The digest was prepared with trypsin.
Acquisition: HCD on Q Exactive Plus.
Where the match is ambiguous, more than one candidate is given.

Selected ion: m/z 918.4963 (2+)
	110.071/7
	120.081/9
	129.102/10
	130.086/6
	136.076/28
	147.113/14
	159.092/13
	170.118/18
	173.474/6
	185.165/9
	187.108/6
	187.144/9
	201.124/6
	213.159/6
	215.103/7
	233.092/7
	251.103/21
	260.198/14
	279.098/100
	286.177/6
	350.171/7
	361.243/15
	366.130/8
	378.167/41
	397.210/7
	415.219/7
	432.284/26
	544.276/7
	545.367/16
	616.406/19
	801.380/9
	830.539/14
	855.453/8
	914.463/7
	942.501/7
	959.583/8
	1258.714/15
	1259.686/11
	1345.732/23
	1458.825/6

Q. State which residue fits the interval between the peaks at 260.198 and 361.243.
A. Delta = 101.045; match: threonine (T) (residue mass 101.048).

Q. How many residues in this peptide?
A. 16 residues in total.

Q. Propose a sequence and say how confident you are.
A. YDVLSGNQEK(hib)AIATLK
Assignment confidence: high

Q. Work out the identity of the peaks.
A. 279.098: b2; 378.167: b3; 136.076: Y immonium; 432.284: y4; 1345.732: y12; 251.103: a2; 616.406: y6; 545.367: y5; 1258.714: y11; 361.243: y3; 147.113: y1; 830.539: y7; 260.198: y2; 129.102: y1-H2O; 185.165: int(VL-CO); 959.583: y8; 350.171: a3; 415.219: int(EK(hib)A); 397.210: int(EK(hib)A-H2O); 215.103: int(DV); 1458.825: y13; 286.177: int(K(hib)A); 187.108: int(DV-CO); 201.124: int(LS); 213.159: int(VL); 130.086: y1-NH3

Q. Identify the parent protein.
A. Synaptic vesicle 2-related protein (Svop, Q8BFT9), residues 264 to 279.

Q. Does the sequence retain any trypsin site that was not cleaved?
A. No site was missed.